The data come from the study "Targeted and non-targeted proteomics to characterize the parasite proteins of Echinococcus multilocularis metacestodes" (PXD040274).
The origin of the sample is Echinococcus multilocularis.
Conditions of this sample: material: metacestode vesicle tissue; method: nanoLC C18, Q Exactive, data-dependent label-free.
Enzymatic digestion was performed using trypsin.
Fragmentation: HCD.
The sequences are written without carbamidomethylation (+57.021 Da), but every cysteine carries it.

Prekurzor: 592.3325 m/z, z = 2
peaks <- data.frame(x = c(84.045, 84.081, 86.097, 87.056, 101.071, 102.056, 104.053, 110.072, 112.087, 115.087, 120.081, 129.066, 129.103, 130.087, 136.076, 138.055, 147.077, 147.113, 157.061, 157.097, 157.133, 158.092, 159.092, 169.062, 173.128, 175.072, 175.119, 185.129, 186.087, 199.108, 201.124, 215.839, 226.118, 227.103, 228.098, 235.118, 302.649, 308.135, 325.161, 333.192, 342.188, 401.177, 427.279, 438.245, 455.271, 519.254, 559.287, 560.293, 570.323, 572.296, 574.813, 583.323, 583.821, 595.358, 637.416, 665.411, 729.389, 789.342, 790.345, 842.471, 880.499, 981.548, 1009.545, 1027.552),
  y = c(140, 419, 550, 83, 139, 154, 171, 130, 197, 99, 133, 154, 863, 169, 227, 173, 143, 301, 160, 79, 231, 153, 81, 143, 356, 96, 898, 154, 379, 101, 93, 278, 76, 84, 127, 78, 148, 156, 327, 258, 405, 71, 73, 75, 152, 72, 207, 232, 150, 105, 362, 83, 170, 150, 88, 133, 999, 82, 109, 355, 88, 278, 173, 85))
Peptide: GQRLPLTNER (99%)
Modifications: none
Error: +3.0 ppm
Matched intensity: 48%
Backbone bonds with an ion: 6 of 9
Protein: Large ribosomal subunit protein uL30 (EmuJ_001122900, A0A068YJL4)
Location: 248-257
Organism: Echinococcus multilocularis
Precursor neutral mass: 1182.650 Da
Order not shown by the fragments: G1-Q2, P5-L6, T7-N8
Fragment matches: 175.12: y1, 519.25: y4, 729.39: y6, 842.47: y7, 186.09: b2, 342.19: b3, 455.27: b4, 665.41: b6, 880.50: b8, 1009.55: b9, 401.18: y3-NH3, 981.55: y8-NH3, 169.06: b2-NH3, 325.16: b3-NH3, 438.25: b4-NH3, 158.09: a2, 427.28: a4, 637.42: a6, 583.32: parent-H2O²⁺, 583.82: parent-NH3²⁺, 84.05: imm E-H2O, 86.10: imm L/I, 87.06: imm N, 101.07: imm Q, 102.06: imm E, 112.09: imm R-NH3